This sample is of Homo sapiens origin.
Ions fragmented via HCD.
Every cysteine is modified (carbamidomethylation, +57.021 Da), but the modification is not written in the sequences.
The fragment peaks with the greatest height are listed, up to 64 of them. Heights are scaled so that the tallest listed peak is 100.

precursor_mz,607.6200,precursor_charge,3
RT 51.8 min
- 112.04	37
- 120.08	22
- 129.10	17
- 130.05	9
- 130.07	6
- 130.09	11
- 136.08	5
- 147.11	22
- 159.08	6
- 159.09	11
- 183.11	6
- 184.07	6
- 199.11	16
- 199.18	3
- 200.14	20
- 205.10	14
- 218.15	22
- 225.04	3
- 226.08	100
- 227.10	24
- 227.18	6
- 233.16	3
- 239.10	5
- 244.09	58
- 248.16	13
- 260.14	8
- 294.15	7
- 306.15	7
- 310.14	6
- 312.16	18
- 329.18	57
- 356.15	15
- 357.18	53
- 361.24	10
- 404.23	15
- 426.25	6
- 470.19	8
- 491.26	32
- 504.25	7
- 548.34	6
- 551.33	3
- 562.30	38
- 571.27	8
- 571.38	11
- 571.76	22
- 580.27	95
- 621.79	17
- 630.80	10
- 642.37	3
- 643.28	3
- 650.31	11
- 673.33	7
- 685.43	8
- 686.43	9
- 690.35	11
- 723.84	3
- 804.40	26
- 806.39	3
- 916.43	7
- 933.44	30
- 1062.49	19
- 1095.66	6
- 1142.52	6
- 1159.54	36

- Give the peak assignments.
  147.11 y1
218.15 y2
404.23 y3
491.26 y4
562.30 y5
690.35 y6
804.40 y7
933.44 y8
1062.49 y9
1159.54 y10
580.27 y10++
630.80 y11++
130.05 b1
244.09 b2
357.18 b3
504.25 b4
129.10 y1-H2O
130.09 y1-NH3
200.14 y2-H2O
673.33 y6-NH3
1142.52 y10-NH3
571.27 y10-H2O++
571.76 y10-NH3++
621.79 y11-H2O++
650.31 y12-H2O++
723.84 y13-H2O++
226.08 b2-H2O
329.18 a3
159.08 internal-GT
199.11 internal-TP
205.10 internal-FG
227.10 internal-PE
306.15 internal-FGT
356.15 internal-PEE
470.19 internal-PEEN
120.08 immonium F
159.09 immonium W

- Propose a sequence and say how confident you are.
  (ac)-SNIFGTPEENQASWAK - 99%

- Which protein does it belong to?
  Jupiter microtubule associated homolog 1 (JPT1, Q9UK76), residues 49 to 64.

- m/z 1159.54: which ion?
  m/z 1159.54 corresponds to y10, i.e. the last 10 residues (PEENQASWAK), charge 1+.